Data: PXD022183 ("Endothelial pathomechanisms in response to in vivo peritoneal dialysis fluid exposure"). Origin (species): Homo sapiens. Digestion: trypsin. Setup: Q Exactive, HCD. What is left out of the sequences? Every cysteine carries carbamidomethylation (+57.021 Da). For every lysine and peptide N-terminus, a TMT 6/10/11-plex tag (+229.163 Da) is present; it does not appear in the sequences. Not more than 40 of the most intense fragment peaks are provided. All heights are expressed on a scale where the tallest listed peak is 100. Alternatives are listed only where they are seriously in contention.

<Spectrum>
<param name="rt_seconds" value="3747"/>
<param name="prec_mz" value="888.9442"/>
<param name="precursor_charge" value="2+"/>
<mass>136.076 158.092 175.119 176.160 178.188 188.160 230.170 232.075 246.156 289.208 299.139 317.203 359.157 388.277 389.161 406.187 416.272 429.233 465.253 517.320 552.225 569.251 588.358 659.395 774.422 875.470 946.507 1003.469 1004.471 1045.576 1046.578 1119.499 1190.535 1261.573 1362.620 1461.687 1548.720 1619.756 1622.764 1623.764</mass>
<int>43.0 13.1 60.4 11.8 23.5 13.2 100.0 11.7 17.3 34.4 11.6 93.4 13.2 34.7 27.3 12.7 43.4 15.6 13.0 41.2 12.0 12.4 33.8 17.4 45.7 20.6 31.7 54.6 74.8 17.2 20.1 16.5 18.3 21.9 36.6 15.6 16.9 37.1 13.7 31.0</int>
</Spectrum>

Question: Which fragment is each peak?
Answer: 175.12 is y(1) +R, 246.16 is y(2) +A, 406.19 is y(3) +C, 569.25 is y(4) +Y, 1003.47 is y(8), 317.20 is b(1) +S, 416.27 is b(2) +V, 517.32 is b(3) +T, 588.36 is b(4) +A, 659.40 is b(5) +A, 774.42 is b(6) +D, 875.47 is b(7) +T, 946.51 is b(8) +A, 1045.58 is b(9) +V, 158.09 is y(1)-NH3, 389.16 is y(3)-NH3, 552.23 is y(4)-NH3, 289.21 is a(1), 388.28 is a(2), 232.08 is internal CA, 359.16 is internal TAAD, 136.08 is Y immonium, 230.17 is intact tag, 1046.58 is b(9) isotope

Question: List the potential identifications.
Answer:
1) SVTAADTAVYYCAR: 99%

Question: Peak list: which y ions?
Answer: y1, y2, y3, y4 and y8.

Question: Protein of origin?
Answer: Immunoglobulin heavy variable 4-4 (IGHV4-4, A0A075B6R2), residues 104 to 117; it is shared, with other genes numbering 8.